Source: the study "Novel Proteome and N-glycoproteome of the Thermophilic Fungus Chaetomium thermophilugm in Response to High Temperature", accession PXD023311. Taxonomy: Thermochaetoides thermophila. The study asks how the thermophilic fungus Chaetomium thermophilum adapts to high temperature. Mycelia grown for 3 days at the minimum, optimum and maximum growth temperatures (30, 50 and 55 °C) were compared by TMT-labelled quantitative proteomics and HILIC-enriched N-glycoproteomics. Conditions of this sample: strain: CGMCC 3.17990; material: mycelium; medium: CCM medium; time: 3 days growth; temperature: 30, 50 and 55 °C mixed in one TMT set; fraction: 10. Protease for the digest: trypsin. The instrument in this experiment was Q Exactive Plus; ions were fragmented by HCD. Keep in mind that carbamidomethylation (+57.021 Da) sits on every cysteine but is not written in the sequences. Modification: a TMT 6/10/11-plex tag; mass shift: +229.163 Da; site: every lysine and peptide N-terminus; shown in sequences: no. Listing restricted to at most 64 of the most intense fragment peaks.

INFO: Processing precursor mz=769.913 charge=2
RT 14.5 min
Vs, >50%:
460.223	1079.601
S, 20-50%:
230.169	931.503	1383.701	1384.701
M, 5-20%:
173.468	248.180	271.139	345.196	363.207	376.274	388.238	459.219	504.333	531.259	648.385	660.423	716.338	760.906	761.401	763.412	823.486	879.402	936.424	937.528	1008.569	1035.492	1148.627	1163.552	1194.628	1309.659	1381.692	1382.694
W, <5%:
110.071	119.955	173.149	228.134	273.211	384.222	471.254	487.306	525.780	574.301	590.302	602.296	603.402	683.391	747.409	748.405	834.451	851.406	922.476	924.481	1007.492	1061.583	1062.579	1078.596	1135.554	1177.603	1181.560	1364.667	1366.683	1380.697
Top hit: DN[Deamidated]AANYGVQK
Certainty: 99%
Monoisotopic mass: 1537.8142 Da
Matched intensity: 64%
Cleavages seen: 9 of 9
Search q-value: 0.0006
Protein match: NADH-ubiquinone oxidoreductase 49 kDa subunit-like protein (CTHT_0057080, G0SCG0)
Organism: Chaetomium thermophilum
Neutral mass: 1537.811 Da
Residues whose order the peaks leave open: none
Peaks accounted for: b(2) (460.223), y(8) (1079.601), whole tag (230.169), b(1) (345.196), y(1) (376.274), y(2) (504.333), parent-NH3^2 (761.401), y(4) (660.423), y(9) (1194.628), y(5) (823.486), b(5) (716.338), b(8) (1035.492), y(7) (1008.569), y(6) (937.528), parent-H2O^2 (760.906), b(3) (531.259), b(7) (936.424), b(6) (879.402), b(9) (1163.552), y(3) (603.402), y(8)-NH3 (1062.579), b(4) (602.296), a(8) (1007.492), a(6) (851.406), y(2)-NH3 (487.306), y(9)-NH3 (1177.603), a(4) (574.301), int(VQ) (228.134), a(9) (1135.554)